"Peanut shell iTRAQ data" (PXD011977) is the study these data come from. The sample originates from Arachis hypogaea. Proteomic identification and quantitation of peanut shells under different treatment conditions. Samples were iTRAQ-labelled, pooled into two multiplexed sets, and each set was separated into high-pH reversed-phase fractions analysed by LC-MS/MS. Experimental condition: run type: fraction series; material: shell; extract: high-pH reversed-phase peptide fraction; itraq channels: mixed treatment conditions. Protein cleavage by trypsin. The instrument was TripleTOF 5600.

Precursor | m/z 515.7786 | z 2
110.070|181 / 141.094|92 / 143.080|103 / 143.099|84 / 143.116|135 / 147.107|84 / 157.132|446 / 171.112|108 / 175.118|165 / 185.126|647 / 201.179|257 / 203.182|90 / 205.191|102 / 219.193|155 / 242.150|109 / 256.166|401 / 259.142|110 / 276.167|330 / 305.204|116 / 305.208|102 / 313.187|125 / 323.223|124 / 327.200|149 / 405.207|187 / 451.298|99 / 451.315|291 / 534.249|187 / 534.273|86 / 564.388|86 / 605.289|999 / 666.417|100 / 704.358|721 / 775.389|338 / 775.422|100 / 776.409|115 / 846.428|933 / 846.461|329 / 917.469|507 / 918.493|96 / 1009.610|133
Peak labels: y1 (175.118); y2 (276.167); y3 (405.207); y4 (534.249); y5 (605.289); y6 (704.358); y7 (775.389); y8 (846.428); y9 (917.469); b2 (185.126); b3 (256.166); b4 (327.200); y2-NH3 (259.142); a2 (157.132); internal-AA (143.080); internal-AV-CO (143.116); internal-AV (171.112); internal-AAV (242.150); internal-AAAV (313.187)
Interpretation: IAAAVAEETR (prob. 0.99)
Modified residues: none; Formula: C43H75N13O16; Calculated mass: 1029.5455 Da; Share of listed intensity explained: 70%; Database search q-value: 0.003